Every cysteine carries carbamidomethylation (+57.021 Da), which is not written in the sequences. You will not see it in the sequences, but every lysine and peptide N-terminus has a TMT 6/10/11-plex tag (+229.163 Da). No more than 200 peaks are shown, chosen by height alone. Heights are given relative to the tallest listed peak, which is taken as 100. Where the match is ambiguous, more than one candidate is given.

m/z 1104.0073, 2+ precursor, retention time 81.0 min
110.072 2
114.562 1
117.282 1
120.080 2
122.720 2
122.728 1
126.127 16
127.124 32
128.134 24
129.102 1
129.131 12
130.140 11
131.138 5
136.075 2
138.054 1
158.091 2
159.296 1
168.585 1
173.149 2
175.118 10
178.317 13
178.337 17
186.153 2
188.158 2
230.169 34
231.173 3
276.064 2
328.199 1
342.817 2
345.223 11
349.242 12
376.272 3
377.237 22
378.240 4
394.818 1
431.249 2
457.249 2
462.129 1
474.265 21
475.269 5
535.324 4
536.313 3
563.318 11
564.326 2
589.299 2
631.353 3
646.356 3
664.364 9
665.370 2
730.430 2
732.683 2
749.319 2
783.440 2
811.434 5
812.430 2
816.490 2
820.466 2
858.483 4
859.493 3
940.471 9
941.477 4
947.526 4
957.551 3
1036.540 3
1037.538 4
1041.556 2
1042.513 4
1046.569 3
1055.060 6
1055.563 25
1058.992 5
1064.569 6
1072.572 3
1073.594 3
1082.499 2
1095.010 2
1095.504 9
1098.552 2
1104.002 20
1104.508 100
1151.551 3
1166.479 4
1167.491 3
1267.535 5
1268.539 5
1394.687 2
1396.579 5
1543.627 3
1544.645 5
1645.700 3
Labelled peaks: 230.169 whole tag, 127.124 reporter, 128.134 reporter, 377.237 b1, 474.265 y4, 1104.002 precursor++, 126.127 reporter, 129.131 reporter, 349.242 a1, 563.318 b2, 130.140 reporter, 345.223 y3, 175.118 y1, 1095.504 precursor-NH3++, 664.364 b3, 940.471 b5, 811.434 b4, 1267.535 y11, 1268.539 y11 iso1, 1396.579 y12, 475.269 y4 iso1, 131.138 reporter, 535.324 a2, 378.240 b1 iso1, 1166.479 y10, 941.477 b5 iso1, 1167.491 y10 iso1, 231.173 whole tag iso1, 1543.627 y13, 646.356 b3-H2O, 749.319 y6, 1095.010 precursor-H2O++, 1098.552 b7, 812.430 b4 iso1, 665.370 b3 iso1, 783.440 a4, 564.326 b2 iso1, 120.080 imm. F, 589.299 y5, 276.064 int CD, 158.091 y1-NH3, 462.129 int CDEG, 328.199 y3-NH3
ID: FWTFETGCTVCDEGLR
Certainty: almost certain
Alternative assignments: none found
Mods: only the fixed ones; Elemental formula: C94[13C]4H144N23[15N]O30S2; Calculated mass: 2206.0026 Da; Precursor mass error: -1.2 ppm; Matched intensity: 57%; Backbone bonds with an ion: 12 of 15; Protein: Procollagen-lysine,2-oxoglutarate 5-dioxygenase 1 (PLOD1, Q02809); Location: 260-275; Taxon: Homo sapiens; Stretches of unproven order: C8-V10, G14-L15

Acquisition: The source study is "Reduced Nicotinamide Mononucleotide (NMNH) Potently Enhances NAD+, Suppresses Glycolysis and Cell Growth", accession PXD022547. Material from Homo sapiens was analysed. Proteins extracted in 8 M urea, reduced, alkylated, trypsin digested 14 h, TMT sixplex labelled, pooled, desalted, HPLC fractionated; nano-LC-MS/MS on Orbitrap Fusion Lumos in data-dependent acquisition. Digest: trypsin. Acquisition details: instrument Orbitrap Fusion Lumos, fragmentation HCD.